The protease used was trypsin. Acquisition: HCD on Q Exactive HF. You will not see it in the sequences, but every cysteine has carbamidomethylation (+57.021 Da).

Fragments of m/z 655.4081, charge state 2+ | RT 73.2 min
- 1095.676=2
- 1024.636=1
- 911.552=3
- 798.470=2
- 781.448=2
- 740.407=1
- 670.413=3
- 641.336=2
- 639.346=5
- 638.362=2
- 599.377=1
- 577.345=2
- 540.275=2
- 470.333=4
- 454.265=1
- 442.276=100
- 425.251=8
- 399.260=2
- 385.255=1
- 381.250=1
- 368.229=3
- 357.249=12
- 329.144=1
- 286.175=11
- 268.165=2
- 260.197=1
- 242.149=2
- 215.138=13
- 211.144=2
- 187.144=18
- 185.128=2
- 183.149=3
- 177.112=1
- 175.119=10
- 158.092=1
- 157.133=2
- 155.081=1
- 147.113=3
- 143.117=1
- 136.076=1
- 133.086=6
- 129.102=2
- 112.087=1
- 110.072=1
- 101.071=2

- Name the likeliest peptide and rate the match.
    TLALLQAELPLK (99%)

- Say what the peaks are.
  101.071: Imm-Q
129.102: y1-18
147.113: y1
187.144: a2
215.138: b2
260.197: y2
268.165: b3-18
286.175: b3
329.144: int. QAE
357.249: y3
381.250: b4-18
399.260: b4
470.333: y4
599.377: y5
670.413: y6
781.448: y7-17
798.470: y7
911.552: y8
1024.636: y9
1095.676: y10

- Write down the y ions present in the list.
  y1, y2, y3, y4, y5, y6, y7, y8, y9 and y10.